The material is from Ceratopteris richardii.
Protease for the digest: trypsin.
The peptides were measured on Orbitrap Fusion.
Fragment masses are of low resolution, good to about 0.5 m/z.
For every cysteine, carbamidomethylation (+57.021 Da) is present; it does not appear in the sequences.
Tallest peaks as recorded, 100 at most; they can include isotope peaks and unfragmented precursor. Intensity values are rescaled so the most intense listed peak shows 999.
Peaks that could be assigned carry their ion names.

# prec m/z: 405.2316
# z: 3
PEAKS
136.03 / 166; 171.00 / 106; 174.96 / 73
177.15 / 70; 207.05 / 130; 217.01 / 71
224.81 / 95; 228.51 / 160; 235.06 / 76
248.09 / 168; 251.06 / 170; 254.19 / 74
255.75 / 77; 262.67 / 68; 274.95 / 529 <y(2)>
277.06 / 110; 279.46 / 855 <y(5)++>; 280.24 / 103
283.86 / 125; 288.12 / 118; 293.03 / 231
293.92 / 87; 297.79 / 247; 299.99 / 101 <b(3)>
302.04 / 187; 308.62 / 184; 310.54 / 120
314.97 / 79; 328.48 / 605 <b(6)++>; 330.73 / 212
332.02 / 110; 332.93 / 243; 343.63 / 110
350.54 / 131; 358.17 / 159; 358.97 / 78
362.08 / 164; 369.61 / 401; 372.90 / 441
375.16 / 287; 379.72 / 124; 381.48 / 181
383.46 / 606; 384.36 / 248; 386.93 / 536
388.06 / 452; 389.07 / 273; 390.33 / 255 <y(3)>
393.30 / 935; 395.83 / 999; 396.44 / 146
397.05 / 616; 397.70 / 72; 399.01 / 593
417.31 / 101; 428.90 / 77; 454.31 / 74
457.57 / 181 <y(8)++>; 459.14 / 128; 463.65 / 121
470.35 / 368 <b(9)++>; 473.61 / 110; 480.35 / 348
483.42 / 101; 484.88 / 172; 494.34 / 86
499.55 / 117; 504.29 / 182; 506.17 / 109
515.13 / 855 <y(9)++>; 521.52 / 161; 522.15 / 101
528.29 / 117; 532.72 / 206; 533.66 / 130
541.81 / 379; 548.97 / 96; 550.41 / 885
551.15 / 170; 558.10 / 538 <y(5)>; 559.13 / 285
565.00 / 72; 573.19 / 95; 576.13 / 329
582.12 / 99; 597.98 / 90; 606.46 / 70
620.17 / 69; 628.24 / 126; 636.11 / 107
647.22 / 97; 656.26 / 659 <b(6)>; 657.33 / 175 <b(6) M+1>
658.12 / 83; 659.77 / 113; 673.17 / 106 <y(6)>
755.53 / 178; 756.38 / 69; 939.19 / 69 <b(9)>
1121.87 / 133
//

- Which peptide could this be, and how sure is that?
    IADKLDPADKK (confident, 99%)

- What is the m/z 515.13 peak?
  The ion y(9)++ accounts for m/z 515.13: the last 9 residues (DKLDPADKK), charge 2+.

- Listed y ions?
  y2, y3, y5, y6, y8 and y9.

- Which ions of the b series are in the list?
  b3, b6 and b9.

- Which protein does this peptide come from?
  Heat shock protein 70 (KP509_05G100500, A0A8T2URQ3), residues 562 to 572 (not unique: other genes encoding it, 2).